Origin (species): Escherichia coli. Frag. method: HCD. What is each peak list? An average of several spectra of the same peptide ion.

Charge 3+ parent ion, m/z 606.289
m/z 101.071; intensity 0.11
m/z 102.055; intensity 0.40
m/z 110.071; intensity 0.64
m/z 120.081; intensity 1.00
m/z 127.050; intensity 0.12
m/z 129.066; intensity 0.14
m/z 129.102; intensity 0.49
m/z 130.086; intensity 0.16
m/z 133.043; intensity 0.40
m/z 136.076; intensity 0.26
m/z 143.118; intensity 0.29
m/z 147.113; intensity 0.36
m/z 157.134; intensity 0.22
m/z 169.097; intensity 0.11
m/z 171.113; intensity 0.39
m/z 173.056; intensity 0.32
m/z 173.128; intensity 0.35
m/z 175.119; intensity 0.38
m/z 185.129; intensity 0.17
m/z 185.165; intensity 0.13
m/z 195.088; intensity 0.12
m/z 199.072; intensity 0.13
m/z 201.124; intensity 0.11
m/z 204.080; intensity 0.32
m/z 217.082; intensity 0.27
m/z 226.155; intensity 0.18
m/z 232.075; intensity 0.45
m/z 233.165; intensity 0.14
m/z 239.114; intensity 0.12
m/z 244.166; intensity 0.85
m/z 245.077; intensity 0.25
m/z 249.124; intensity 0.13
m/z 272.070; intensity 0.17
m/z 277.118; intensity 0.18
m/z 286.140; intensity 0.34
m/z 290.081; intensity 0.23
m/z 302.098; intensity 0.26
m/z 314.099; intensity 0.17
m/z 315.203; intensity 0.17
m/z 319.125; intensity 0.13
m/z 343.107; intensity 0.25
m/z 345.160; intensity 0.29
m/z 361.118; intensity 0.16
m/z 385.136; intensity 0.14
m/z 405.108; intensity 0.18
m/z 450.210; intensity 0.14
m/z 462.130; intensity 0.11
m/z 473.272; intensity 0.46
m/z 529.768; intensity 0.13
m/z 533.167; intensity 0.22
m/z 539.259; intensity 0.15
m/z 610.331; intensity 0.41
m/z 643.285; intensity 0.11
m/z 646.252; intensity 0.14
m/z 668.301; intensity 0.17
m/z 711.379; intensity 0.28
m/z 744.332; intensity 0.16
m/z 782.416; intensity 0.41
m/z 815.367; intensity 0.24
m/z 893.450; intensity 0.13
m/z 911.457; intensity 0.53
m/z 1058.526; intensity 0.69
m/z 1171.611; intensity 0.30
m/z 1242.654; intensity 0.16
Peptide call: IGDEC(+57.02)ALFEATHGTAPK 99%
Modifications: carbamidomethylation on C5
Elemental formula: C78H121N21O27S
Calculated monoisotopic mass: 1815.8461 Da
Share of listed intensity explained: 81%
Backbone bonds with an ion: 13 of 16
Protein: Isocitrate dehydrogenase [NADP] (icd, P08200)
Residues the ladder does not order: I1-G2, E4-C5, G13-T14
Interpreted peaks:
102.055: Imm-E
110.071: Imm-H
120.081: Imm-F
129.102: y1-H2O
130.086: y1-NH3
133.043: Imm-C(cam)
143.118: a2
147.113: y1
157.134: int. AL-CO
169.097: int. AP
171.113: b2
173.056: int. GD
185.129: int. AL
195.088: int. HG
204.080: int. C(+57.02)A-CO
217.082: int. DE-CO
226.155: y2-H2O
232.075: int. C(+57.02)A
239.114: int. TH
244.166: y2
245.077: int. DE
249.124: int. FE-CO
272.070: int. EC(+57.02)-H2O
277.118: int. FE
286.140: b3
290.081: int. EC(+57.02)
302.098: int. GDE
315.203: y3
343.107: int. EC(+57.02)A-H2O
345.160: int. C(+57.02)AL
361.118: int. EC(+57.02)A
405.108: int. DEC(+57.02)
462.130: int. GDEC(+57.02)
473.272: y5
529.768: y10++
610.331: y6
646.252: b6
711.379: y7
782.416: y8
815.367: y15-NH3++
893.450: y9-H2O
911.457: y9
1058.526: y10
1171.611: y11
1242.654: y12